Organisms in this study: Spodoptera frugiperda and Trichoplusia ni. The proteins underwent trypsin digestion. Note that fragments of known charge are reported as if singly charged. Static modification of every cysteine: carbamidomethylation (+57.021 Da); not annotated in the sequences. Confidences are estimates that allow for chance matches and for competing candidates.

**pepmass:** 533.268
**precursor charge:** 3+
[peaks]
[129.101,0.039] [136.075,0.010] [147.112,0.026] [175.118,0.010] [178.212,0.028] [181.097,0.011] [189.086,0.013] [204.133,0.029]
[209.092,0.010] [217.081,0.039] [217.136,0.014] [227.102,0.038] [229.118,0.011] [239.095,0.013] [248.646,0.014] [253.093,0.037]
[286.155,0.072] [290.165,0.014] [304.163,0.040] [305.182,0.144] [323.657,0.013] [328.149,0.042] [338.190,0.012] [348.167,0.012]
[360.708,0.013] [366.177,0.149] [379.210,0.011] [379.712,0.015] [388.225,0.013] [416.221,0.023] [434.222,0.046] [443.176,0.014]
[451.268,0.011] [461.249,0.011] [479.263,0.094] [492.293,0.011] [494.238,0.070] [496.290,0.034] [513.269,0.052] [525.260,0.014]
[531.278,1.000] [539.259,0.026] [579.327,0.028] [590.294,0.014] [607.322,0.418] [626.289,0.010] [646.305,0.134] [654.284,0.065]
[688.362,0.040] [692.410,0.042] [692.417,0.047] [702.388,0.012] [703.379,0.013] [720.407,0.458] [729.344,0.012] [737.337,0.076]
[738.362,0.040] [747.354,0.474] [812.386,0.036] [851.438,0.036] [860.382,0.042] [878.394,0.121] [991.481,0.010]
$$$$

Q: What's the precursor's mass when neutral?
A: 1596.782 Da, i.e. (m/z − 1.00728) × 3.

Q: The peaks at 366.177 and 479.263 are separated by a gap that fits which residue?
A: A gap of 113.086 fits leucine or isoleucine (L/I), residue mass 113.084.

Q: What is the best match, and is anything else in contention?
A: IDHIQLMTDPETGK, secure, 99%

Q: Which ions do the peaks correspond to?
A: y1 147.112, y2 204.133, y3 305.182, y4 434.222, y5 531.278, y6 646.305, y6++ 323.657, y7 747.354, y8 878.394, y9 991.481, b2 229.118, b3 366.177, b4 479.263, b5 607.322, b5++ 304.163, b6 720.407, b6++ 360.708, b7 851.438, y1-H2O 129.101, y4-H2O 416.221, y5-H2O 513.269, y7-H2O 729.344, y8-H2O 860.382, b3-H2O 348.167, b4-H2O 461.249, b5-NH3 590.294, b6-H2O 702.388, b6-NH3 703.379, b9-H2O++ 525.260, a4 451.268, a5 579.327, a6 692.410, int. TD-CO 189.086, int. PE-H2O 209.092, int. TD 217.081, int. PE 227.102, int. DH 253.093, int. PET 328.149, int. HIQ 379.210, int. TDPE 443.176, int. HIQL 492.293, int. DHIQ 494.238

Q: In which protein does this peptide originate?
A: RNA-binding protein 39 (LOC113501455, A0A7E5WDA1, Trichoplusia ni), residues 326 to 339; it is shared, with other genes numbering 1.

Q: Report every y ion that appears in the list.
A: y1, y2, y3, y4, y5, y6, y7, y8 and y9.